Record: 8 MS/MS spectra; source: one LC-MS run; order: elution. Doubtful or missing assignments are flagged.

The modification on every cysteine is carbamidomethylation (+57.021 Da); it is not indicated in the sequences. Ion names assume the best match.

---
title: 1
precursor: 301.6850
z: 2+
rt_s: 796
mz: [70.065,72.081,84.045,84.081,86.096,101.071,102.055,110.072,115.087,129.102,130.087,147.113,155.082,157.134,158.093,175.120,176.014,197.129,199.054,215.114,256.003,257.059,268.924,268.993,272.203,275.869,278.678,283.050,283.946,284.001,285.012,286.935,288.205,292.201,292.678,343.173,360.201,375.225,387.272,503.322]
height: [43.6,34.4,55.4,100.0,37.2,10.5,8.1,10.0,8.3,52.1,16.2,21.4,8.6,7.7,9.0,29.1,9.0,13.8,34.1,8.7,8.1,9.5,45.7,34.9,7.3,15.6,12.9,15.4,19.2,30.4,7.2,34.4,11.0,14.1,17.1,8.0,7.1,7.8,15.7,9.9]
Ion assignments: no assignments
Interpretation: no confident match

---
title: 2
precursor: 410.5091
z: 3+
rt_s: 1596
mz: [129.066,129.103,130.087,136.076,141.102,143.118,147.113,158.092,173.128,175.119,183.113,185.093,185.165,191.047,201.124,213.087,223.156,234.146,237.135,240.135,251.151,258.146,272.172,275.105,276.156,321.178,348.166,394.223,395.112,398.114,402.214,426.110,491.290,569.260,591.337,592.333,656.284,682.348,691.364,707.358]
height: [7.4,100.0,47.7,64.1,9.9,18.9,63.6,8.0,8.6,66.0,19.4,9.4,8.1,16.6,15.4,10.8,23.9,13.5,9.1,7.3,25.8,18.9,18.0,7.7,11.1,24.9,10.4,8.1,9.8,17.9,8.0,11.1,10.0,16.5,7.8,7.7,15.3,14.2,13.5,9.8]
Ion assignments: no assignments
Interpretation: no peptide assigned

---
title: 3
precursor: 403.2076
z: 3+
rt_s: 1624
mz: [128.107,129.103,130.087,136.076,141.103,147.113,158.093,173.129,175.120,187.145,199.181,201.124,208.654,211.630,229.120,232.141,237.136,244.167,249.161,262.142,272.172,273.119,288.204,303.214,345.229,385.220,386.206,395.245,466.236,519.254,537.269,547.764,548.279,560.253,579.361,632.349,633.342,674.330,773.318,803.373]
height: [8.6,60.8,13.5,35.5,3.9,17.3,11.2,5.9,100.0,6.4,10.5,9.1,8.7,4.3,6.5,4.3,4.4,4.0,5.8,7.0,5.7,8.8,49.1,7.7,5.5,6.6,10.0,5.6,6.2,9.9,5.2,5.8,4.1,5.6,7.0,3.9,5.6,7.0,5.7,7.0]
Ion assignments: 147.11 y1, 262.14 y2, 537.27 y4, 674.33 y5, 803.37 y6, 466.24 y7++, 547.76 y8++, 129.10 y1-H2O, 130.09 y1-NH3, 519.25 y4-H2O, 249.16 a2, 136.08 Imm-Y
Interpretation: LYKEHFQDK
How sure: firm
Formula: C56H82N14O16
Monoisotopic mass: 1206.6033 Da
Protein match: beta-glucosidase (A0A8R1WFE2)
Residues: 232-240
Protein's organism: Bombyx mori

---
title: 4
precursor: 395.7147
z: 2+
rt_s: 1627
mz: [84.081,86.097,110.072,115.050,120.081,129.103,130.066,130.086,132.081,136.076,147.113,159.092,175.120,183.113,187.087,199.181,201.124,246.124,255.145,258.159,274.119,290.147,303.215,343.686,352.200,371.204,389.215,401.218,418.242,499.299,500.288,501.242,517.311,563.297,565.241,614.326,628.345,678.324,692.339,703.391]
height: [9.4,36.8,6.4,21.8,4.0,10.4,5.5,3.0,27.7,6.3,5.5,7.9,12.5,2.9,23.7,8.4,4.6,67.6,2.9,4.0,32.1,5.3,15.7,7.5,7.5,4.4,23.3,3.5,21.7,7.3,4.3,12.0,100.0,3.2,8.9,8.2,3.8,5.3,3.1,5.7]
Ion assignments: no assignments
Interpretation: unassigned

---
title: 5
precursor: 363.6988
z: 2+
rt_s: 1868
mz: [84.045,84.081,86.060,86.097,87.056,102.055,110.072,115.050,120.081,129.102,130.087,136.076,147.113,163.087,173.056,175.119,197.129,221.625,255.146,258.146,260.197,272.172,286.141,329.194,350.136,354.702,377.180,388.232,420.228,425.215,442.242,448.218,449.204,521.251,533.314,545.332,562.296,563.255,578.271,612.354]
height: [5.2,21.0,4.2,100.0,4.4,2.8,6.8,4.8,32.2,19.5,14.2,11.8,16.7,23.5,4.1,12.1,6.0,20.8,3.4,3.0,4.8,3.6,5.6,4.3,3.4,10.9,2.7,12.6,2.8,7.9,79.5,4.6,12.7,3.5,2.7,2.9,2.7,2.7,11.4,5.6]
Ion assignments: no assignments
Interpretation: no peptide assigned

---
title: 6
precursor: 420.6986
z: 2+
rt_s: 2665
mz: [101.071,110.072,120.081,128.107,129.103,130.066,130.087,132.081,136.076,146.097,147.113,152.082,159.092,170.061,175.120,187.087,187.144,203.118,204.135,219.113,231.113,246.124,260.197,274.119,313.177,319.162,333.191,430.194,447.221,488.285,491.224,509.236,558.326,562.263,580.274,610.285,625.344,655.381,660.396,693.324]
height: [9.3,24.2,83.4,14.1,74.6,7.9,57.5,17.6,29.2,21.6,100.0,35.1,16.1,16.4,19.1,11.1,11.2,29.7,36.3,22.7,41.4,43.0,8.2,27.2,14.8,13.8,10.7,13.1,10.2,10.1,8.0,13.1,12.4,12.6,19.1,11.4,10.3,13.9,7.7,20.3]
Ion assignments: no assignments
Interpretation: no confident match

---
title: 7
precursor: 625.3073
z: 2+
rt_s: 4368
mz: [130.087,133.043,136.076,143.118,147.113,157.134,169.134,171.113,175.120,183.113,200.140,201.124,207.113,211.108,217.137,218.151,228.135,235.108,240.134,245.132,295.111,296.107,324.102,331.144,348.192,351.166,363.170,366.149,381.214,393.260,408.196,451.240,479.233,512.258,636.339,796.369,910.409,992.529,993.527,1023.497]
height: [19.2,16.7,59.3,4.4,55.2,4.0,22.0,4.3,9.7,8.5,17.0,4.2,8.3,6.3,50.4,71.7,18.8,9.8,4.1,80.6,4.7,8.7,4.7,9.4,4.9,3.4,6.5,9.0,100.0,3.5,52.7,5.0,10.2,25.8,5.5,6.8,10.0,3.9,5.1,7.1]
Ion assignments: no assignments
Interpretation: no peptide assigned

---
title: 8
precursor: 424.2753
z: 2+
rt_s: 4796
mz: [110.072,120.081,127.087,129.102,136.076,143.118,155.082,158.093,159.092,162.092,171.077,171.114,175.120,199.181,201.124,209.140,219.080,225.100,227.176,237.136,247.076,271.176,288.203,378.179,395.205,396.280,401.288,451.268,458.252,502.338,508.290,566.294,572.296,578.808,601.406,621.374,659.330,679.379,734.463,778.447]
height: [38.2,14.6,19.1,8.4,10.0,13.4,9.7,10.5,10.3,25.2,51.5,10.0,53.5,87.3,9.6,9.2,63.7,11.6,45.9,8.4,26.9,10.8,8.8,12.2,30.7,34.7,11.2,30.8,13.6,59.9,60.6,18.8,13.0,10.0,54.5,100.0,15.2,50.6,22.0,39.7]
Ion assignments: 175.12 y1, 395.21 y3, 508.29 y4, 621.37 y5, 734.46 y6, 227.18 b2, 158.09 y1-NH3, 378.18 y3-NH3, 199.18 a2, 136.08 Imm-Y
Interpretation: LLILYGR
How sure: good
Formula: C41H70N10O9
Monoisotopic mass: 846.5327 Da

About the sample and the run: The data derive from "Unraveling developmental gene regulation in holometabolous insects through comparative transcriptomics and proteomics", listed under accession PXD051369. Sample from Bombyx mori. Experimental condition: material: whole animal; time: pupa, day 3 post-pupation; stage: pupa. Cleaved with trypsin. How were the spectra acquired? On Orbitrap Exploris 480, using HCD.